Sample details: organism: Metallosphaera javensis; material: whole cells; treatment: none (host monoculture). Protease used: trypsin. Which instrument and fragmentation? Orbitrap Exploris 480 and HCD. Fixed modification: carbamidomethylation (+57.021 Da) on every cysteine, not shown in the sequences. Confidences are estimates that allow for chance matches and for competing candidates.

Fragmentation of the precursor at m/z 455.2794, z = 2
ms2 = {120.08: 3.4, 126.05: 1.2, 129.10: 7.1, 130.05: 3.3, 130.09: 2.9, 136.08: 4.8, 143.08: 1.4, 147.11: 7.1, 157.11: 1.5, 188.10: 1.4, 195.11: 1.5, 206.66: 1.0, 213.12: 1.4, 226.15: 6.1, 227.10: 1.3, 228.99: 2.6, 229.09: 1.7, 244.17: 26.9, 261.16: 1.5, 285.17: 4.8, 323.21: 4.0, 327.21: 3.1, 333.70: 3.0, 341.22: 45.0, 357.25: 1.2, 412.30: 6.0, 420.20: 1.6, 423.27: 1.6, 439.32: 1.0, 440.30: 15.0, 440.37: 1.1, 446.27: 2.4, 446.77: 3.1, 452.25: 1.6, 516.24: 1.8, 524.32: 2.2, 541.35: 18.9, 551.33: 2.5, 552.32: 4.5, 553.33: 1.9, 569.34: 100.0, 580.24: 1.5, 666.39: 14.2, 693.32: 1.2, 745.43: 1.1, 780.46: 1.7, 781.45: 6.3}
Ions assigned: 147.11 y1 +K; 244.17 y2 +P; 341.22 y3 +P; 327.21 b3 +RLG; 440.30 b4 +I; 569.34 b5 +E; 285.17 b5++; 666.39 b6 +P; 333.70 b6++; 129.10 y1-H2O; 130.09 y1-NH3; 226.15 y2-H2O; 323.21 y3-H2O; 452.25 y4-H2O; 423.27 b4-NH3; 551.33 b5-H2O; 552.32 b5-NH3; 745.43 b7-H2O; 412.30 a4; 541.35 a5; 446.27 precursor-H2O++; 446.77 precursor-NH3++; 195.11 internal PP; 227.10 internal EP
Sequences that fit:
#1 RLGIEPPK: confident
Formula: C41H72N12O11 | Precursor mass error: -0.1 ppm | Share of listed intensity explained: 86% | Bonds covered: 5 of 7 | Precursor neutral mass: 908.544 Da